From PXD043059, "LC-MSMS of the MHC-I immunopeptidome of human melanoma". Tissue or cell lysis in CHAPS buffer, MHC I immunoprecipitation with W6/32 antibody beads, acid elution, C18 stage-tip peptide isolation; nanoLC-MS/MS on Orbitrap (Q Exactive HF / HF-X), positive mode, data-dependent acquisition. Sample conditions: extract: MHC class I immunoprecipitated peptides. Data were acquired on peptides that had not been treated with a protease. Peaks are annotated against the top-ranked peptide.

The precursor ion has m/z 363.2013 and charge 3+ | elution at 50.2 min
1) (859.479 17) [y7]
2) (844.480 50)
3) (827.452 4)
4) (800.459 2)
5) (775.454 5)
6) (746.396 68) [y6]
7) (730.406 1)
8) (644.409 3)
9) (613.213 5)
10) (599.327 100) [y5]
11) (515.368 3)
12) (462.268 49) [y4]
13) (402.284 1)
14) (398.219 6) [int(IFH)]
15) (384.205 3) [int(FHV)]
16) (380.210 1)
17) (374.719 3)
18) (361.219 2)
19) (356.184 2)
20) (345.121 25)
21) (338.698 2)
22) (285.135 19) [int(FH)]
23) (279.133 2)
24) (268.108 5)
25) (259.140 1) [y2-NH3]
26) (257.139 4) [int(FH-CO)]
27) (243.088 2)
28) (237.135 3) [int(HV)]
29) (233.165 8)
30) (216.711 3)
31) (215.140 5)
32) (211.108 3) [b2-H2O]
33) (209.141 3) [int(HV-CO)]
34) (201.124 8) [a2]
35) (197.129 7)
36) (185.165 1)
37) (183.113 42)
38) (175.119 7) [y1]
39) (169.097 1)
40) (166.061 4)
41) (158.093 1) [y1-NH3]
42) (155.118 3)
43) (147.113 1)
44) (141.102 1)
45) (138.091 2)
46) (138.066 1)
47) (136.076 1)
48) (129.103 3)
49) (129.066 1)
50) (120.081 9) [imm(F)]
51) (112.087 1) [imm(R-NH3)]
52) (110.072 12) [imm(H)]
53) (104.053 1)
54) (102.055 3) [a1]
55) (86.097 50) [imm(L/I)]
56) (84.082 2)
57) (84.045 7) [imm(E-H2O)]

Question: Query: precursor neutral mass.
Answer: 1086.582 Da, found by subtracting 1.00728 from the m/z and multiplying the difference by 3.

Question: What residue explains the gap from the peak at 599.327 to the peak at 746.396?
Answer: Observed difference: 147.069. Matching residue: phenylalanine (F). Residue mass: 147.068.

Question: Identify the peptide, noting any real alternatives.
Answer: EVIFHVSTR
Confidence in the match: 98%

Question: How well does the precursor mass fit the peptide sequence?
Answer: Theoretical m/z 363.2013; mass error -0.1 ppm.